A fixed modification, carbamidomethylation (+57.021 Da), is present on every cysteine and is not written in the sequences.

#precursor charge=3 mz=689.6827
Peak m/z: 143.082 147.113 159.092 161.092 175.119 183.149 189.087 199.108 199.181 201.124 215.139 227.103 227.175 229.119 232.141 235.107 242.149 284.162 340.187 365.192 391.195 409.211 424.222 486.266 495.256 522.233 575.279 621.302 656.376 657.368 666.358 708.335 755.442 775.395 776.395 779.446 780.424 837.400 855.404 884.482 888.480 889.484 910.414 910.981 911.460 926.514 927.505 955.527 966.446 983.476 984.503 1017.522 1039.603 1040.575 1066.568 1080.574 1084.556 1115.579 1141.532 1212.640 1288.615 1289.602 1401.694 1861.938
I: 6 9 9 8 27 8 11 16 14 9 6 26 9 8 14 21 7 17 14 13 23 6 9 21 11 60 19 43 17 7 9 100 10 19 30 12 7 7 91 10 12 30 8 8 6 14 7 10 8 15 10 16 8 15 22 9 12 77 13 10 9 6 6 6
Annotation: y1 +R = 175.119; y3 +SE = 391.195; y4 +M = 522.233; y5 +V = 621.302; y6 +S = 708.335; y7 +F = 855.404; y10 +GTQ = 1141.532; y12 +LF = 1401.694; b2 +ST = 189.087; b6 = 666.358; b7 +L = 779.446; b8 +F = 926.514; b11 +GTQ = 1212.640; y7-H2O = 837.400; y16-NH3 = 1861.938; b3-H2O = 284.162; b10-H2O = 1066.568; a2 = 161.092; internal LL-CO = 199.181; internal TL = 215.139; internal LL = 227.175; internal FS = 235.107; internal LNH = 365.192
Candidates:
* STLLNHLFGTQFSVMSER [99%]
PTMs: none; Elemental formula: C91H143N25O28S; Calculated mass: 2066.0255 Da; Bonds covered: 10 of 17; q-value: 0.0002; Observed mass: 2066.026 Da

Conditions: The analysed material came from Sordaria macrospora. The sample: material: mycelium; medium: biomalt maize medium (BMM), liquid; time: 3 days growth; extract: anti-TagRFP-T pulldown, in-gel tryptic digest. The proteins were cleaved with trypsin. Measured on Q Exactive HF. Processing: isotope clusters collapsed and converted to charge 1; other peaks left as measured.